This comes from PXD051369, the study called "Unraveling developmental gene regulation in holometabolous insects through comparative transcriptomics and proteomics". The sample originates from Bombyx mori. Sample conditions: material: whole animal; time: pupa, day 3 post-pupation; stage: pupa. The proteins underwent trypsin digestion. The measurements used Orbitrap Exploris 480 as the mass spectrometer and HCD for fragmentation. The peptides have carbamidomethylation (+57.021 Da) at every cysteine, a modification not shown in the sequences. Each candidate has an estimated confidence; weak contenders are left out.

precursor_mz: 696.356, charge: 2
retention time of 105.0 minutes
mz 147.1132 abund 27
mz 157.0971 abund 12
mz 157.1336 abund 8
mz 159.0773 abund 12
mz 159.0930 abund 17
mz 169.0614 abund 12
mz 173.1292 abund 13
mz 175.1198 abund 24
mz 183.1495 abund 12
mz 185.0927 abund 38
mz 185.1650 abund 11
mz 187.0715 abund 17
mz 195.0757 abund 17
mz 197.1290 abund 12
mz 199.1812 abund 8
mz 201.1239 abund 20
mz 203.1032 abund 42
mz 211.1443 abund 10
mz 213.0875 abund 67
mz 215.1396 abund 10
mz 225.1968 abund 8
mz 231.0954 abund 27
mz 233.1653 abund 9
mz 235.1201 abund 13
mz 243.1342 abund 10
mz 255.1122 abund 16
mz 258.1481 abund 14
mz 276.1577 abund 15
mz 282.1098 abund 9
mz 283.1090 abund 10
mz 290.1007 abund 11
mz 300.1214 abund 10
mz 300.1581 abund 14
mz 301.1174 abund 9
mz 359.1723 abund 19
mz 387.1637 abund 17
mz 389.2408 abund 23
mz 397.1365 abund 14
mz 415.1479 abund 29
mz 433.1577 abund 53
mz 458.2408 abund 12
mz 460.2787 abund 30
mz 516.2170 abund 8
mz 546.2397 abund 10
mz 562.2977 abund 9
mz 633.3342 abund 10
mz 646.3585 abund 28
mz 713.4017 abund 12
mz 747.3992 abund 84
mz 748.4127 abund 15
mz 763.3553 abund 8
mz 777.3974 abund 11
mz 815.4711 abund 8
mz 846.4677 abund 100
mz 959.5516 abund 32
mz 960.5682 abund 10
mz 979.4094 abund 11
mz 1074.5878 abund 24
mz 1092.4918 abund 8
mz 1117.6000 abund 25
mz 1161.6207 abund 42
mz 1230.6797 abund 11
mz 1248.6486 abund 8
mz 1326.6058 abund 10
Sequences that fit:
1. [+42.0106]-TSSDIVTWALEK	high, 85%
Modifications: acetylation on the N-terminus; Molecular formula: C62H98N14O22; Theoretical neutral mass: 1390.6980 Da; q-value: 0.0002; Organism: Bombyx mori; Neutral mass: 1390.697 Da; Order not shown by the fragments: none
Matched peaks: 147.1132: y1; 276.1577: y2; 389.2408: y3; 460.2787: y4; 646.3585: y5; 747.3992: y6; 846.4677: y7; 959.5516: y8; 1074.5878: y9; 1161.6207: y10; 1248.6486: y11; 231.0954: b2; 433.1577: b4; 546.2397: b5; 258.1481: y2-H2O; 213.0875: b2-H2O; 300.1214: b3-H2O; 415.1479: b4-H2O; 203.1032: a2; 173.1292: VT-CO internal; 201.1239: VT internal; 215.1396: LE-CO internal; 243.1342: LE internal; 290.1007: SSD internal; 359.1723: TWA internal; 458.2408: VTWA internal; 159.0930: imm(W)